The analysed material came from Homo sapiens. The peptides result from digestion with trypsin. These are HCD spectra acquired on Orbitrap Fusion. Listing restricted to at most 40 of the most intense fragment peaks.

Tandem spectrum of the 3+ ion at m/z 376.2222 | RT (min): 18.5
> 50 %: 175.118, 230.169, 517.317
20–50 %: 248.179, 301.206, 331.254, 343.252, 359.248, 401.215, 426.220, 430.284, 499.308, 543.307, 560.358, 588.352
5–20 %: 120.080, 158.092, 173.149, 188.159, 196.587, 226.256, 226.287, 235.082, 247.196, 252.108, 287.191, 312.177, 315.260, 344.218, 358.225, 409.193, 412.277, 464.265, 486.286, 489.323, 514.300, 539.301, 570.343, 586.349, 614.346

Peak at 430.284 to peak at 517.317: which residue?
Measured gap 87.033 versus residue mass 87.032: a match to serine (S).

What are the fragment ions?
158.092  y1-NH3
175.118  y1
230.169  whole tag
252.108  internal-NH
312.177  y2
315.260  a1
343.252  b1
409.193  y3-NH3
412.277  b2-H2O
426.220  y3
430.284  b2
489.323  a3
499.308  b3-H2O
517.317  b3
539.301  y4
560.358  a4
570.343  b4-H2O
588.352  b4

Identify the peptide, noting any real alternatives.
1. (tmt)-LSSAINHR | very strong

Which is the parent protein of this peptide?
Sphingomyelin phosphodiesterase 4 (SMPD4, Q9NXE4), residues 750 to 757.

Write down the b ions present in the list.
b1, b2, b3 and b4.

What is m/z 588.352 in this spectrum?
m/z 588.352 represents b4, namely the first 4 residues (LSSA), charge 1+.